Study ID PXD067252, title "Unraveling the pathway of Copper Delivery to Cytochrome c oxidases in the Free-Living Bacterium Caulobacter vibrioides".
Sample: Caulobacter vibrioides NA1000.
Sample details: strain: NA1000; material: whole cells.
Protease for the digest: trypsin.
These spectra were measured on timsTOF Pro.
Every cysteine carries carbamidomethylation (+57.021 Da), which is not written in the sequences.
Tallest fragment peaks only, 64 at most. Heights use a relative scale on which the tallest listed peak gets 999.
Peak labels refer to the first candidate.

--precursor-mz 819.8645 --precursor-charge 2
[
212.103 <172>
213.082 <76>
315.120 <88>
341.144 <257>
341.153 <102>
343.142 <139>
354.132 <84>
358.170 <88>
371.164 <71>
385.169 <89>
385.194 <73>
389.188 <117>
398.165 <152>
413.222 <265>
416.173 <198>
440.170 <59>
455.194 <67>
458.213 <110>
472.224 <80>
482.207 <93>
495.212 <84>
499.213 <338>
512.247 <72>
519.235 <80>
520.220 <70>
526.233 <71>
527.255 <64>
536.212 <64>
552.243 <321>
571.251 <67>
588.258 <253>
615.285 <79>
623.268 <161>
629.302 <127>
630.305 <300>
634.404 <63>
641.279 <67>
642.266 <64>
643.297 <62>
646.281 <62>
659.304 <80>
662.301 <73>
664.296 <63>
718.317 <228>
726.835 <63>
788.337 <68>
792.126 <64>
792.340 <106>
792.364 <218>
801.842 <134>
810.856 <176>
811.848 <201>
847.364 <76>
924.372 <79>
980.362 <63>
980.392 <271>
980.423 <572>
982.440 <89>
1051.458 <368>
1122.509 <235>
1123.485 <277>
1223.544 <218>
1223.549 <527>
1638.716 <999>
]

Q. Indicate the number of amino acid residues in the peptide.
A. Residues: 15.

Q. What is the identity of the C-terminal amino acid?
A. Arginine, i.e. R.

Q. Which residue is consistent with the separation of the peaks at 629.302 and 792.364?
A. Here the gap is 163.062, a match for tyrosine (Y) with its residue mass of 163.063.

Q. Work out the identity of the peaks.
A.
398.165 b4-18
413.222 y3
416.173 b4
482.207 y8-17^2
499.213 b5-18
526.233 y9^2
588.258 b6
629.302 y5
641.279 b7-18
642.266 b7-17
659.304 b7
718.317 y13-17^2
726.835 y13^2
792.364 y6
810.856 parent-18^2
847.364 b9
980.423 y8
1051.458 y9
1122.509 y10
1223.549 y11
1638.716 parent

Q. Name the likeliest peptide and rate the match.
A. GEQTTAAGMYSETHR - very strong, 99%

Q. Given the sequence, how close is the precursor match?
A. Referenced to the computed m/z of 819.8625, the error is +2.5 ppm.

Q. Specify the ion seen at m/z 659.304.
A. It is b7 at m/z 659.304: the first 7 residues (GEQTTAA), charge 1+.

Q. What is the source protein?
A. Bifunctional protein FolD (folD, B8H4A3), residues 56 to 70.